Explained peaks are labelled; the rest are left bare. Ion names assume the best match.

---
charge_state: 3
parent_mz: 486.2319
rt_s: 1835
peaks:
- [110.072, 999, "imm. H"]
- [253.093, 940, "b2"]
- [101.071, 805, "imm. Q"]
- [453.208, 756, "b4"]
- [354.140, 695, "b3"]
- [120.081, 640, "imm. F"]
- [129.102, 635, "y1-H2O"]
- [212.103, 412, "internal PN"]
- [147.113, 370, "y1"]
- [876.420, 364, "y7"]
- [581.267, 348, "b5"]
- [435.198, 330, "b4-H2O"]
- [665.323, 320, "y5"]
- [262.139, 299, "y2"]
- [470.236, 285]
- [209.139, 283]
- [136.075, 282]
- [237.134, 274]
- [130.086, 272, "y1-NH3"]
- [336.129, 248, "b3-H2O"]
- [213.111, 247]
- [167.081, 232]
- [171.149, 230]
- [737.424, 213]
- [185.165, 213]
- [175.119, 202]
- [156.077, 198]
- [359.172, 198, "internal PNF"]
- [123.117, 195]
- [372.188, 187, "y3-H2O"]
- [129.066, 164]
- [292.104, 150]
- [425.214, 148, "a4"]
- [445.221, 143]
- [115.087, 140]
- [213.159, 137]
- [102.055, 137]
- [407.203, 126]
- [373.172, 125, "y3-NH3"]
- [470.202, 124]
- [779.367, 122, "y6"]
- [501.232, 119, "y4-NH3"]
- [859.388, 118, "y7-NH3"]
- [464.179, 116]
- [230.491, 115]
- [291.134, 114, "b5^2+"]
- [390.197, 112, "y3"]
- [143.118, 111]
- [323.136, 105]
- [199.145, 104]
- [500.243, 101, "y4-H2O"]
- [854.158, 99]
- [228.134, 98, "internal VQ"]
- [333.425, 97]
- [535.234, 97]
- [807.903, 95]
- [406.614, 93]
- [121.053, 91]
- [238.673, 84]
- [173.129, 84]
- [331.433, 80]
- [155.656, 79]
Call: HDTVQPNFQQDK
Certainty: very strong
Modifications: none
Monoisotopic mass: 1455.6743 Da
Precursor mass error: -0.3 ppm
Explained intensity: 65%
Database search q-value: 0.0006
Source protein: Prostaglandin-H2 D-isomerase (Ptgds, P22057)
Position in protein: 27-38
Peptide ends: one end was not made by the enzyme

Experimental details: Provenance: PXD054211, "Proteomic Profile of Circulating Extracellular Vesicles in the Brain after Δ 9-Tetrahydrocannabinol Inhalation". The biological material was derived from Rattus norvegicus. The sample: strain: Wistar; material: cerebrospinal fluid extracellular vesicles; extract: size-exclusion EV isolation, RIPA lysis, tryptic digest. Cleavage enzyme: trypsin. MS used: Q Exactive HF-X.